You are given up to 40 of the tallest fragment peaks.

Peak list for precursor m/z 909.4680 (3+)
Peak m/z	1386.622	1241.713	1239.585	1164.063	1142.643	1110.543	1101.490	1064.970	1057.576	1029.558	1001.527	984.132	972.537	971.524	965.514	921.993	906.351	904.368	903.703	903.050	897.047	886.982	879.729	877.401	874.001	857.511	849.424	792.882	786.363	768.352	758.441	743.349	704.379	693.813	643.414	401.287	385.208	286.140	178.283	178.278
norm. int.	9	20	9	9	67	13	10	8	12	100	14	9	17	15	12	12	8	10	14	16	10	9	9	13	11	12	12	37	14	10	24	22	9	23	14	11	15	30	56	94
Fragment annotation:
ion	m/z
y3	401.29
y5	643.41
y6	758.44
y7	857.51
y8	972.54
y9	1029.56
y10	1142.64
y11	1241.71
b3	286.14
b4	385.21
b8	786.36
b11	1110.54
b12	1239.59
b13	1386.62
b8-H2O	768.35
Proposed peptide: DGIVGETNPNIEM[+15.9949]VVIGDVDLEILR [99%]
Mods: oxidation on M13; Chemical formula: C117H196N30O42S; Error: -0.8 ppm; Explained intensity: 45%; Bonds covered: 14 of 24; Species: Bacillus subtilis; Order taken from the database: D1-I3, G5-N8, P9-I11, L21-E22, I23-R25

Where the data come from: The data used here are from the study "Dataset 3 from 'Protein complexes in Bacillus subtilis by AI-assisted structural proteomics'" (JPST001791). The origin of the sample is Bacillus subtilis subsp. subtilis str. 168. Digestion protease: trypsin. Spectrometer: Orbitrap Fusion Lumos.